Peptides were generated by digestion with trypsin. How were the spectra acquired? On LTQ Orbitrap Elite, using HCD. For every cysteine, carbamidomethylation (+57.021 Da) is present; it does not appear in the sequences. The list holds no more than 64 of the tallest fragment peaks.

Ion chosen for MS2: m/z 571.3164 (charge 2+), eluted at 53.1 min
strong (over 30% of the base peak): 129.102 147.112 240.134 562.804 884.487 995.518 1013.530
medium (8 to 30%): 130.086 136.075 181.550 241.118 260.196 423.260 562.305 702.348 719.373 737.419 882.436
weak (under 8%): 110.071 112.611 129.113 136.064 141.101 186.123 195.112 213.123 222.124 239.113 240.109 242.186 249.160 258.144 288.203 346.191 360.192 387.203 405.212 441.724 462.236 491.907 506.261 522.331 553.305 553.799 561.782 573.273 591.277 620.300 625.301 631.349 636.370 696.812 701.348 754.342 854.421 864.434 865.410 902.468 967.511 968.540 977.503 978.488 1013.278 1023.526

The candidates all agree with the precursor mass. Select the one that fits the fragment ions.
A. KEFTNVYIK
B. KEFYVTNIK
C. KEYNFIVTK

Option A, KEFTNVYIK. Matched b and y ions per candidate: 17 for A, 10 for B and 5 for C.

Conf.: very strong
Fragment assignments: [(129.102, "y1-H2O+"), (130.086, "y1-NH3+"), (136.075, "Y immonium"), (147.112, "y1+"), (240.134, "b2-H2O+"), (241.118, "b2-NH3+"), (242.186, "y2-H2O+"), (258.144, "b2+"), (260.196, "y2+"), (360.192, "b6++"), (387.203, "b3-H2O+"), (405.212, "b3+"), (423.260, "y3+"), (441.724, "b7++"), (462.236, "internal-FTNV"), (506.261, "b4+"), (522.331, "y4+"), (562.305, "precursor-H2O++"), (562.804, "precursor-NH3++"), (620.300, "b5+"), (636.370, "y5+"), (702.348, "b6-NH3+"), (719.373, "b6+"), (737.419, "y6+"), (865.410, "b7-NH3+"), (882.436, "b7+"), (884.487, "y7+"), (977.503, "b8-H2O+"), (978.488, "b8-NH3+"), (995.518, "b8+"), (1013.530, "y8+")]